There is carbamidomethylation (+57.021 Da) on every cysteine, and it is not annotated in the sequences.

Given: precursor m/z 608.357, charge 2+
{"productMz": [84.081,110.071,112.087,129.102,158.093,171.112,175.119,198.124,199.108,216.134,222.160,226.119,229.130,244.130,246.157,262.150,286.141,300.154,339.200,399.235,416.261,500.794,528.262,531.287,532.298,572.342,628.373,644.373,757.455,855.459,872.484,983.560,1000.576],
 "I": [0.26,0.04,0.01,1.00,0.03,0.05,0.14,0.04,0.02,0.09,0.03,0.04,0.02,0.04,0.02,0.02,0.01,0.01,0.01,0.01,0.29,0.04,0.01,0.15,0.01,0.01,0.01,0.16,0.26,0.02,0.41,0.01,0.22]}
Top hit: SKKDLIDAVAR (0.99)
Mods: none
Chemical formula: C52H94N16O17
Monoisotopic mass: 1214.6983 Da
Intensity explained: 66%
Bonds covered: 8 of 10
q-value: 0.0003
Residues whose order the peaks leave open: S1-K2, A8-V9
Fragment matches: 872.484 [y8], 416.261 [y4], 84.081 [imm(K-NH3)], 757.455 [y7], 1000.576 [y9], 644.373 [y6], 531.287 [y5], 175.119 [y1], 216.134 [b2], 171.112 [internal AV], 198.124 [b2-H2O], 244.130 [internal KD], 500.794 [y9^2], 158.093 [y1-NH3], 246.157 [y2], 229.130 [y2-NH3], 199.108 [b2-NH3], 855.459 [y8-NH3], 983.560 [y9-NH3], 300.154 [internal IDA], 572.342 [b5], 286.141 [internal DAV], 399.235 [y4-NH3], 112.087 [imm(R-NH3)]

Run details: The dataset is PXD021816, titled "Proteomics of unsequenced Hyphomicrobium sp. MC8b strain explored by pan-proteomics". The biological source of the sample is Hyphomicrobium sp. MC8b. Sample details: strain: MC8b; material: cells; medium: mineral minimal medium; time: exponential phase; genome: PRJEB40967. Protein digestion was performed with trypsin. Data acquired on Q Exactive HF.